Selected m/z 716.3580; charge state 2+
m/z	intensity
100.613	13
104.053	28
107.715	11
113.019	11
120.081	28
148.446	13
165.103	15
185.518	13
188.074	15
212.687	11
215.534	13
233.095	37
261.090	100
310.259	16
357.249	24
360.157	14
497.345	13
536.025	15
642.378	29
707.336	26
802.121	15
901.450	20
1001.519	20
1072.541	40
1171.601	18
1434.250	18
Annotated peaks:
y3	357.249
y6	642.378
y9	1001.519
y10	1072.541
y11	1171.601
b2	261.090
b3	360.157
a2	233.095
p-18^2	707.336
imm(M)	104.053
Shortlist:
1. MEVATEEPSTPIK - probable
Modifications: none
Formula: C61H102N14O23S
Calculated mass: 1430.6963 Da
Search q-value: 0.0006
Organism: Physcomitrium patens
Precursor neutral mass: 1430.701 Da
Residues whose order the peaks leave open: M1-E2, T5-E7, P8-T10, P11-K13

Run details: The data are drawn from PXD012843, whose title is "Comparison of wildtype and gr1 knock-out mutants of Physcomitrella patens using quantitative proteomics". The biological source of the sample is Physcomitrium patens. Recorded for this sample: material: protonema; treatment: low light; mixed genotypes: wild type background (plastid roGFP2 sensor line) and gr1 knockout. Proteins were cut into peptides with trypsin. Which instrument and fragmentation? Q Exactive and HCD.